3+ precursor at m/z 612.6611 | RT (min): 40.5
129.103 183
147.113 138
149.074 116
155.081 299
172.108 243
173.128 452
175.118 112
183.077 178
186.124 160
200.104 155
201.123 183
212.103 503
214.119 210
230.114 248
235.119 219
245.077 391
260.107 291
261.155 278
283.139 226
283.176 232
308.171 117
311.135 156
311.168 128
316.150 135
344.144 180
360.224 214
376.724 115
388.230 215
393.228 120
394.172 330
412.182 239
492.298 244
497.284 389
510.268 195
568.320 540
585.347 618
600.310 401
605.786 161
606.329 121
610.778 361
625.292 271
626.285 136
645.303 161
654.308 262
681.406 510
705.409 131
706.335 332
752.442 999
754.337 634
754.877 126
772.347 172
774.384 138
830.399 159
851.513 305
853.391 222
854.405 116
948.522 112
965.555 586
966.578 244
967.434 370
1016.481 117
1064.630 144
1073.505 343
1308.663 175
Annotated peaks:
752.442: y7
754.337: b8-H2O
965.555: y9
568.320: y5
681.406: y6
212.103: GAT-H2O internal
173.128: TV-CO internal
245.077: DE internal
497.284: y4
851.513: y8
261.155: y2
625.292: b7-H2O
230.114: GAT internal
172.108: a2
412.182: b5-NH3
360.224: y3
214.119: VN internal
510.268: b6-H2O
201.123: TV internal
129.103: y1-H2O
344.144: VDE internal
183.077: b2-NH3
772.347: b8
186.124: VN-CO internal
311.135: b4-NH3
200.104: b2
1064.630: y10
147.113: y1
626.285: b7-NH3
316.150: TVD internal
393.228: ALAH internal
308.171: AHV internal
376.724: y7++
948.522: y9-NH3
Call: QAGATVDEVNVALAHVNK
Match confidence: near certain, 99%
Runners-up: none in contention
Modified residues: none
Calculated mass: 1834.9537 Da
Matched intensity: 58%
Bond coverage: 11 of 17
Stretches of unproven order: Q1-A2, G3-E8

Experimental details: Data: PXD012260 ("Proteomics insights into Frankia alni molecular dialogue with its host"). Material from Frankia alni ACN14a was analysed. Sample conditions: strain: ACN14a. The proteins were cleaved with trypsin. Data were collected on Q Exactive.